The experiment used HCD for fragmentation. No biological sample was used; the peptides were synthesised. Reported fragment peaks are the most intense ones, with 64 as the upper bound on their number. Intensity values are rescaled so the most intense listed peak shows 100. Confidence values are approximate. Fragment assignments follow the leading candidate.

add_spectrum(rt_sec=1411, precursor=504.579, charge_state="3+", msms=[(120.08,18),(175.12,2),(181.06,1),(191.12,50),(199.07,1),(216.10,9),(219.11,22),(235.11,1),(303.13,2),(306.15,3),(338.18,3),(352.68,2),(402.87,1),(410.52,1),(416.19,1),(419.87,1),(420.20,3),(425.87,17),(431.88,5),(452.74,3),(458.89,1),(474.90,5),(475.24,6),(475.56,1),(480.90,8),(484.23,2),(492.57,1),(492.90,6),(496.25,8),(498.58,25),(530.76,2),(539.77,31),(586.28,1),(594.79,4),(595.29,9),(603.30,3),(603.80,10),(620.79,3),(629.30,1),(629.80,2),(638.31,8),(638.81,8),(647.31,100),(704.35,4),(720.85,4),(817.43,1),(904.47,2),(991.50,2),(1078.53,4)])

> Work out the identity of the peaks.
175.12,y1
338.18,y2
603.30,y4
704.35,y5
352.68,y5^2
817.43,y6
904.47,y7
452.74,y7^2
991.50,y8
496.25,y8^2
1078.53,y9
539.77,y9^2
603.80,y10^2
402.87,y10^3
647.31,y11^2
431.88,y11^3
720.85,y12^2
480.90,y12^3
219.11,b2
306.15,b3
530.76,y9-H2O^2
594.79,y10-H2O^2
595.29,y10-NH3^2
638.31,y11-H2O^2
638.81,y11-NH3^2
416.19,b4-H2O
191.12,a2
498.58,p-H2O^3
216.10,int. SQ
235.11,int. FS
303.13,int. SQS
120.08,Imm-F

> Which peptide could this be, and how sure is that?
{"AFSQSSSLTQHYR": "99%"}